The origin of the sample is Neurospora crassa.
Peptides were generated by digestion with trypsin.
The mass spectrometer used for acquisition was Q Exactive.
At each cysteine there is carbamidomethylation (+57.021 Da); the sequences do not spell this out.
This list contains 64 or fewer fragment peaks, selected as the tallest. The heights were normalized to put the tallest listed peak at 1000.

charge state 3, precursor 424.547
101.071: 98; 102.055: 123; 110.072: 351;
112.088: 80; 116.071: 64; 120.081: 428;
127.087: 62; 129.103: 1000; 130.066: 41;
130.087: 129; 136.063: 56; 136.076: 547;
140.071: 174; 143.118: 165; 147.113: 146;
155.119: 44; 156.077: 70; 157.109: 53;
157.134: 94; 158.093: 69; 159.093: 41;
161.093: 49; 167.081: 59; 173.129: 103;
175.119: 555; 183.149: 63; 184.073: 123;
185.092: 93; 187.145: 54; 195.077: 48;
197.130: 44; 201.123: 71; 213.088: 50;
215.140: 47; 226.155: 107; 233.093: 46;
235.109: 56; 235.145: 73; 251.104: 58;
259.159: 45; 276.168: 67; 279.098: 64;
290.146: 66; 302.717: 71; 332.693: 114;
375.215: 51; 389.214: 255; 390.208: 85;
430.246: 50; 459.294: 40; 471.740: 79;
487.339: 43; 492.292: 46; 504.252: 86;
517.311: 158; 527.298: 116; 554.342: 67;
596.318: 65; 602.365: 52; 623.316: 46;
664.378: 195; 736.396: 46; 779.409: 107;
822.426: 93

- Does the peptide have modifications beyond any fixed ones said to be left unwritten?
  Nope.

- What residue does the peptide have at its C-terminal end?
  Arginine, R.

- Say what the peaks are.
  102.055 is a1+, 112.088 is imm(R-NH3), 120.081 is imm(F), 136.076 is imm(Y), 157.109 is y1-H2O+, 158.093 is y1-NH3+, 175.119 is y1+, 213.088 is b2-H2O+, 259.159 is y4++, 290.146 is y2+, 332.693 is y5++, 389.214 is y3+, 390.208 is y6++, 471.740 is y7++, 517.311 is y4+, 664.378 is y5+, 779.409 is y6+

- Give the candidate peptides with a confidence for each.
  ETVYDFKVDR
Confidence: secure

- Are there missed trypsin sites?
  1 missed: after K7.

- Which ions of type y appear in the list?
  y1, y2, y3, y4, y5, y6 and y7.